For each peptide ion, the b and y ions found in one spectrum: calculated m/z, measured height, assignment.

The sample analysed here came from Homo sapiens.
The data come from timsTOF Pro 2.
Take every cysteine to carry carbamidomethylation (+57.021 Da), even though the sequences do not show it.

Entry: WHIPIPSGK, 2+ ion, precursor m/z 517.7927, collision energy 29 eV
388.22 : 100% y4;
598.36 : 83% y6;
711.44 : 49% y7;
437.23 : 37% b3;
324.15 : 37% b2;
831.45 : 36% b7;
501.30 : 30% y5;
291.17 : 23% y3;
848.50 : 21% y8;
647.37 : 19% b5

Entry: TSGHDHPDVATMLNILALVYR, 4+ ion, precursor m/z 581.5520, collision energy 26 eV
738.83 : 100% b14 2+;
621.37 : 85% y5;
734.46 : 82% y6;
681.81 : 75% b13 2+;
795.37 : 71% b15 2+;
635.25 : 67% b6;
625.27 : 65% b12 2+;
437.25 : 41% y3;
1249.53 : 40% b12;
550.33 : 38% y4;
847.54 : 11% y7;
887.43 : 5% b17 2+

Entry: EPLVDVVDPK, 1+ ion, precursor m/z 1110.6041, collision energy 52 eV
672.36 : 100% y6;
867.45 : 99% b8;
554.28 : 88% b5;
752.42 : 71% b7;
653.35 : 69% b6;
557.33 : 64% y5;
458.26 : 59% y4;
771.42 : 33% y7

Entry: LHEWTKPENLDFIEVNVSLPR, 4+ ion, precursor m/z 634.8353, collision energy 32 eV
685.40 : 100% y6;
472.29 : 75% y4;
755.87 : 70% b12 2+;
913.51 : 56% y8;
251.15 : 56% b2;
667.32 : 51% b5;
682.34 : 41% b11 2+;
343.20 : 32% y6 2+;
385.26 : 32% y3;
784.47 : 31% y7;
983.49 : 31% b16 2+;
380.19 : 30% b3;
571.36 : 27% y5;
876.93 : 26% b14 2+;
926.47 : 25% b15 2+;
892.47 : 21% b7;
1363.66 : 19% b11;
1510.73 : 7% b12;
795.41 : 3% b6